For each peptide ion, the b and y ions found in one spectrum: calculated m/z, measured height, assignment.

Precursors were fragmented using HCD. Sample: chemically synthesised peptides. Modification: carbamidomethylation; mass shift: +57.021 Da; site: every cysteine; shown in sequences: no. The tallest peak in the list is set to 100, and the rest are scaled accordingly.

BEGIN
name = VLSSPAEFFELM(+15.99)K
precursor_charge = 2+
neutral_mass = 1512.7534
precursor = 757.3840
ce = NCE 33
       M/Z  Rel. Int.        Ion
--------------------------------
   147.113         11         y1
   213.160        100         b2
   294.148         23         y2
   300.192         22         b3
   387.224          3         b4
   407.232         24         y3
   536.275         21         y4
   564.276         71       y9++
   607.792         10      y10++
   683.343         27         y5
   684.356          7         b7
   830.412         31         y6
   831.425          8         b8
   959.454         25         y7
  1030.491         21         y8
  1127.544         77         y9
  1214.576         17        y10
  1220.620          2        b11
  1301.608         54        y11
  1414.692          3        y12
END

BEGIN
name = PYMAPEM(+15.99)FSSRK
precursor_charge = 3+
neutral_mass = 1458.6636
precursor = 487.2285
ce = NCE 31
       M/Z  Rel. Int.        Ion
--------------------------------
   147.113         20         y1
   239.143          3       y4++
   261.123         33         b2
   312.677          5       y5++
   386.195          8       y6++
   390.246         10         y3
   392.164         21         b3
   450.716          3       y7++
   463.201         43         b4
   477.278         42         y4
   499.242        100       y8++
   534.761         38       y9++
   560.254          8         b5
   600.281         23      y10++
   624.346         55         y5
   681.813         19      y11++
   771.382         15         y6
   900.424          7         y7
   997.477         20         y8
  1068.514          9         y9
END

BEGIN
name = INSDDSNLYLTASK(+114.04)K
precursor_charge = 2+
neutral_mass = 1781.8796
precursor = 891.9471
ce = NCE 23
       M/Z  Rel. Int.        Ion
--------------------------------
   147.113         11         y1
   228.134         29         b2
   315.166         10         b3
   389.251         11         y2
   430.193         14         b4
   476.283         38         y3
   545.220         15         b5
   547.320         41         y4
   632.252          9         b6
   648.367         76         y5
   746.295         13         b7
   761.452         69         y6
   778.384         94      y13++
   818.894          7      b14++
   835.405         69      y14++
   859.379         34         b8
   924.515        100         y7
  1022.443         23         b9
  1037.599         34         y8
  1135.527         19        b10
  1151.642         28         y9
  1238.674         26        y10
  1353.701         24        y11
  1468.728         13        y12
END

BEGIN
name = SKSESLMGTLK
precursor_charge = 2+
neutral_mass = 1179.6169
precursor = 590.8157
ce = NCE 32
       M/Z  Rel. Int.        Ion
--------------------------------
   147.113         15         y1
   216.134         51         b2
   260.197          9         y2
   303.166          8         b3
   361.245          4         y3
   418.266         15         y4
   432.209          4         b4
   519.241          1         b5
   547.300         14      y10++
   549.307         13         y5
   632.325          2         b6
   662.391          7         y6
   763.365          2         b7
   820.387          1         b8
   878.465         19         y8
   921.435          3         b9
   965.497        100         y9
  1034.519          2        b10
END